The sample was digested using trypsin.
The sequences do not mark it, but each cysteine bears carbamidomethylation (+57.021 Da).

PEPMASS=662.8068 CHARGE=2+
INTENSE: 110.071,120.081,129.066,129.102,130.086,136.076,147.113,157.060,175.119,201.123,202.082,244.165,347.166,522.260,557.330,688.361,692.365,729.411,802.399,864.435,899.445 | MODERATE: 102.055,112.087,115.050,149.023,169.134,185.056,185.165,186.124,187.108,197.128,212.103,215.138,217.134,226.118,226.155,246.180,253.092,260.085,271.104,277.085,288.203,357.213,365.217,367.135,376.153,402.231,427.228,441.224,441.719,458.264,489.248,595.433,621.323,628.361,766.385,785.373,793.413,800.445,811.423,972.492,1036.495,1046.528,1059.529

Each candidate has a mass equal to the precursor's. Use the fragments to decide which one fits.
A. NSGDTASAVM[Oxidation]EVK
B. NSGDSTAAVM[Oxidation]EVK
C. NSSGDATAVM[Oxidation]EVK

NSSGDATAVM[Oxidation]EVK, candidate C. b and y ion matches: 6 for A, 7 for B and 9 for C.

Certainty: almost certain, 99%
What each peak is: 102.055 [E immonium] | 129.102 [y1-18] | 130.086 [y1-17] | 147.113 [y1] | 185.056 [b2-17] | 202.082 [b2] | 246.180 [y2] | 260.085 [internal SGD] | 271.104 [b3-18] | 357.213 [y3-18] | 376.153 [internal VM[Oxidation]E] | 522.260 [y4] | 557.330 [y5-64] | 621.323 [y5] | 628.361 [y6-64] | 692.365 [y6] | 729.411 [y7-64] | 793.413 [y7] | 800.445 [y8-64] | 864.435 [y8] | 972.492 [y10-64] | 1036.495 [y10] | 1059.529 [y11-64]